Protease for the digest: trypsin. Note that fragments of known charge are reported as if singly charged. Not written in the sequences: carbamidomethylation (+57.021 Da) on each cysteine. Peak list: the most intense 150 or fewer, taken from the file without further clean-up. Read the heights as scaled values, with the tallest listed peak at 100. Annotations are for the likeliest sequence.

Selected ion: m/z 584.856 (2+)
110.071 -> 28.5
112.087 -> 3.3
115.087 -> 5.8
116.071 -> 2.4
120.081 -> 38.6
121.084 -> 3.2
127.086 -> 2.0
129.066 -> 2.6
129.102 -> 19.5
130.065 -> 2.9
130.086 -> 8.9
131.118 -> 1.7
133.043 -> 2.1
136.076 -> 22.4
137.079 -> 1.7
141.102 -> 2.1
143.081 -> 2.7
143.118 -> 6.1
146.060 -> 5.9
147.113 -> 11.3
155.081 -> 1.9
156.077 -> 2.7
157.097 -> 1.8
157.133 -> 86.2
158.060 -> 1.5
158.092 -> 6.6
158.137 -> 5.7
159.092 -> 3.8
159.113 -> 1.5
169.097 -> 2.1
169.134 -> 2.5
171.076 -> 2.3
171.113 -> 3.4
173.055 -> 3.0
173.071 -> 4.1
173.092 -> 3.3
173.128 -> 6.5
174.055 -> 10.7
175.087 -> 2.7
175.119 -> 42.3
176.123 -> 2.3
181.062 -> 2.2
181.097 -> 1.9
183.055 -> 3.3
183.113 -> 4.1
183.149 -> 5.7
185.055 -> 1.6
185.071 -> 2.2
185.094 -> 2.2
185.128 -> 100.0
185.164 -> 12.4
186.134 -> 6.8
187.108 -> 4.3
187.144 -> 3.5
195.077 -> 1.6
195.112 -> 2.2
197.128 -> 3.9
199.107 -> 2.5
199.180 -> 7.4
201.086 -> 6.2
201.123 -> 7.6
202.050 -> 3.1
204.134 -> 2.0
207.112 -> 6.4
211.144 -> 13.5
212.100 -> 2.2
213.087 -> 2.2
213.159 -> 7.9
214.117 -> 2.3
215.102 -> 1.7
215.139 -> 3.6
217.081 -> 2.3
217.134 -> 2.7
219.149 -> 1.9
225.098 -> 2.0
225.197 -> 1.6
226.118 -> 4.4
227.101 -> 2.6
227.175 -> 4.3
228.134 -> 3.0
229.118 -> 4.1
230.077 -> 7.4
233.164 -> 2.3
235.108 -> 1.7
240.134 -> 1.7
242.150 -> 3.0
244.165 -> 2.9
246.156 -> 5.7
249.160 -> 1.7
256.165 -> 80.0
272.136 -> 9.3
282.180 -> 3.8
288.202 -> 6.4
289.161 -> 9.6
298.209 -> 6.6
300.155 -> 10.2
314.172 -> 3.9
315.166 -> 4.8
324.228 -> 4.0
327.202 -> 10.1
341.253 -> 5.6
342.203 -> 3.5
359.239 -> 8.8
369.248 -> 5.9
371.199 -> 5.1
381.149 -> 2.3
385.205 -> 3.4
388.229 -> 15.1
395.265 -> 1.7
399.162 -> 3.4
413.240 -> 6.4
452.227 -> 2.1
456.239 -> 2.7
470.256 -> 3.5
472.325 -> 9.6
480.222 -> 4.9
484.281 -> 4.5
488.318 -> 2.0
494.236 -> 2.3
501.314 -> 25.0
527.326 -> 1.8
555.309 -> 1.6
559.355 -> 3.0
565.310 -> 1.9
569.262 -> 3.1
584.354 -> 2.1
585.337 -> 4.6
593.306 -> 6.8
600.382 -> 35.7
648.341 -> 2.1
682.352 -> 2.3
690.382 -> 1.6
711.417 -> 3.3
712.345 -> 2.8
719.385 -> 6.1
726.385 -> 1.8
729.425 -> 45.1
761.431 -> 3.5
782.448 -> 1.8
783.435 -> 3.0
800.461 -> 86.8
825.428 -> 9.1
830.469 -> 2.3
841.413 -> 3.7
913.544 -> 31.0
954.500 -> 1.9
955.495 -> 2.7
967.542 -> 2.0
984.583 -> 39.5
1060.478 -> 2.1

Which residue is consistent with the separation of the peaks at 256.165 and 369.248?
Gap 113.083: leucine or isoleucine (L/I), residue mass 113.084.

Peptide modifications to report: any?
None.

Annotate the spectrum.
imm R-NH3: 112.087
a2: 157.133
y1-NH3: 158.092
a2 M+1: 158.137
internal-AE-CO: 173.092
y1: 175.119
y1 M+1: 176.123
b2: 185.128
internal-VI-CO: 185.164
b2 M+1: 186.134
internal-AE: 201.086
internal-EV-CO: 201.123
internal-VI: 213.159
internal-VN: 214.117
internal-EV: 229.118
b3: 256.165
y2-NH3: 272.136
y2: 289.161
internal-AEV: 300.155
internal-LAE: 314.172
internal-IVN: 327.202
a4: 341.253
internal-EVI: 342.203
b4: 369.248
y3-NH3: 371.199
internal-ALAE: 385.205
y3: 388.229
internal-LAEV: 413.240
y4: 501.314
y5: 600.382
y6-H2O: 711.417
y6: 729.425
y7-H2O: 782.448
y7-NH3: 783.435
y7: 800.461
y8: 913.544
y9: 984.583

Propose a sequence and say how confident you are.
ALALAEVIVNR (confidence 0.99)

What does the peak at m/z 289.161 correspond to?
m/z 289.161 is identified as y2, representing the last 2 residues (NR), charge 1+.

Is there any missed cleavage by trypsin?
None present.

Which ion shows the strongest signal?
At m/z 185.128 the ion is b2, which denotes the first 2 residues (AL), charge 1+.

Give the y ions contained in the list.
y1, y2, y3, y4, y5, y6, y7, y8 and y9.